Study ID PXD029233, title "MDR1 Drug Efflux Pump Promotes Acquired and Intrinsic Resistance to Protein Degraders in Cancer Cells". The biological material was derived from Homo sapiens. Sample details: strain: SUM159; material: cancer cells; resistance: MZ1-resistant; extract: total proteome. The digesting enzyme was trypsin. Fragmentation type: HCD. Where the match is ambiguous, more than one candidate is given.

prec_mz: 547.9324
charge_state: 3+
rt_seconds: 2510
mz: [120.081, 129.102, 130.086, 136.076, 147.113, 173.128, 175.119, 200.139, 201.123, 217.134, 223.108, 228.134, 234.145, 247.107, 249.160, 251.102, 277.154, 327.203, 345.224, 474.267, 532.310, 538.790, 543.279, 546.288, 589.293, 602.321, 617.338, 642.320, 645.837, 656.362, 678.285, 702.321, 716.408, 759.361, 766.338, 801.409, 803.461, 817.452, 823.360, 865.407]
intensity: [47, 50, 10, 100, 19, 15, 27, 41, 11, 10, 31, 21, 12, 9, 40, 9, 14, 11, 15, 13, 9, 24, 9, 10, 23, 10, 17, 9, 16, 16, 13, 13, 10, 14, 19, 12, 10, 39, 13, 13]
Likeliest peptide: VKGEEIYSM[+15.9949]DEGIR
Match confidence: almost certain
Monoisotopic mass: 1640.7716 Da
Precursor error: +2.3 ppm
Protein: Importin-9 (IPO9, Q96P70)
Position in protein: 883-896
Observed mass: 1640.775 Da
Stretches of unproven order: V1-E5, S8-M9, G12-I13
Fragment matches:
136.076 Imm-Y
175.119 y1
589.293 y5
656.362 b6
345.224 y3
759.361 y7-CH4SO
823.360 y7
474.267 y4
801.409 b7-H2O
543.279 b5